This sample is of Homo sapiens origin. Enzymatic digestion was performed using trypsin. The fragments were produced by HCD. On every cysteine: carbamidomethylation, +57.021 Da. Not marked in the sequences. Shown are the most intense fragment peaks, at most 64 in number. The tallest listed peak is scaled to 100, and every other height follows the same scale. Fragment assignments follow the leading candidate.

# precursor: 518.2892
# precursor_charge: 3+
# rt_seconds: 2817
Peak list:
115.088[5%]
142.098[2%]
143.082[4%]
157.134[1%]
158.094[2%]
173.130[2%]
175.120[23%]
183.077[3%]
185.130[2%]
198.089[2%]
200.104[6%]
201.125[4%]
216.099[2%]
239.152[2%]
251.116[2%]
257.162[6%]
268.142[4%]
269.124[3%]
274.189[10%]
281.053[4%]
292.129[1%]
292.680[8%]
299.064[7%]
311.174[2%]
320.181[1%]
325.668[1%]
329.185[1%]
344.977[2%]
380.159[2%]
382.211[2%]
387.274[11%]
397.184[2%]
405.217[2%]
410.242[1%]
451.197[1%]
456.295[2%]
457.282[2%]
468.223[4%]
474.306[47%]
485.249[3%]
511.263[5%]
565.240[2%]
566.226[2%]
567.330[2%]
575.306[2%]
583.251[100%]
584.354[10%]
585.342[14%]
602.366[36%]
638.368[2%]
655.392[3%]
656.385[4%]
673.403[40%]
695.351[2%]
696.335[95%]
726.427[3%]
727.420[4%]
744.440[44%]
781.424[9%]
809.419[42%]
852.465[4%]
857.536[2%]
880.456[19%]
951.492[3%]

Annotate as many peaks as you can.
[(115.088, "int. AA-CO"), (143.082, "int. AA"), (157.134, "int. LA-CO"), (158.094, "y1-NH3+"), (173.130, "int. SL-CO"), (175.120, "y1+"), (185.130, "int. LA"), (198.089, "int. QS-H2O"), (200.104, "int. AQ"), (201.125, "int. SL"), (216.099, "int. QS"), (251.116, "b2-NH3+"), (257.162, "y2-NH3+"), (268.142, "b2+"), (274.189, "y2+"), (292.129, "b5++"), (292.680, "y5-H2O++"), (311.174, "int. QSL-H2O"), (329.185, "int. QSL"), (380.159, "b3-NH3+"), (387.274, "y3+"), (397.184, "b3+"), (405.217, "b7++"), (451.197, "b4-NH3+"), (456.295, "y4-H2O+"), (457.282, "y4-NH3+"), (468.223, "b4+"), (474.306, "y4+"), (565.240, "b5-H2O+"), (566.226, "b5-NH3+"), (583.251, "b5+"), (584.354, "y5-H2O+"), (585.342, "y5-NH3+"), (602.366, "y5+"), (655.392, "y6-H2O+"), (673.403, "y6+"), (696.335, "b6+"), (726.427, "y7-H2O+"), (727.420, "y7-NH3+"), (744.440, "y7+"), (781.424, "a7+"), (809.419, "b7+"), (852.465, "a8+"), (880.456, "b8+"), (951.492, "b9+")]

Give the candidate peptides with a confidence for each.
* [-17.0265]-QREADLLAAQSLVR | very high, 99%

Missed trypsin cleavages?
The peptide has 1, after R2.

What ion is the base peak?
At m/z 583.251: b5+, corresponding to the first 5 residues (QREAD), charge 1+.